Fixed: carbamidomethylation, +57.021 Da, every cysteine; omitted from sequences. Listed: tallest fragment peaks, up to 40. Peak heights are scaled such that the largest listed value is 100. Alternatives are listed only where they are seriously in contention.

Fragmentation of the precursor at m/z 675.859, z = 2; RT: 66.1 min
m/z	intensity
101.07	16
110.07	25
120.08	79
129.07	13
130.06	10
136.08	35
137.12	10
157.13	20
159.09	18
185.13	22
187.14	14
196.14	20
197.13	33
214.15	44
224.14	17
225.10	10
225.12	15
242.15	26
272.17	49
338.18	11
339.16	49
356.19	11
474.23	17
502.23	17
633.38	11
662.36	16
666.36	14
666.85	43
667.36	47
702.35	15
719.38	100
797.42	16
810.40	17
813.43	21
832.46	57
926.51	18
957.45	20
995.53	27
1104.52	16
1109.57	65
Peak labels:
101.07 a1
136.08 immonium Y
214.15 a2
224.14 b2-H2O
225.12 b2-NH3
242.15 b2
272.17 y2
338.18 b3-H2O
339.16 b3-NH3
356.19 b3
502.23 b4-NH3
662.36 y5
666.85 p-H2O 2+
667.36 p-H2O 2+ isotope
702.35 y6-NH3
719.38 y6
832.46 y7
995.53 y8
1109.57 y9
Assignment: QLNYLGNYIPR
Match confidence: very high, 99%
Bonds covered: 6 of 10; Precursor neutral mass: 1349.703 Da

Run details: Species sampled: Homo sapiens. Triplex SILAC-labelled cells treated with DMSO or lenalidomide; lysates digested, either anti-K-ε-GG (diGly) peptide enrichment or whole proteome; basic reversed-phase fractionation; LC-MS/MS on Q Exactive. The spectra were recorded with HCD fragmentation.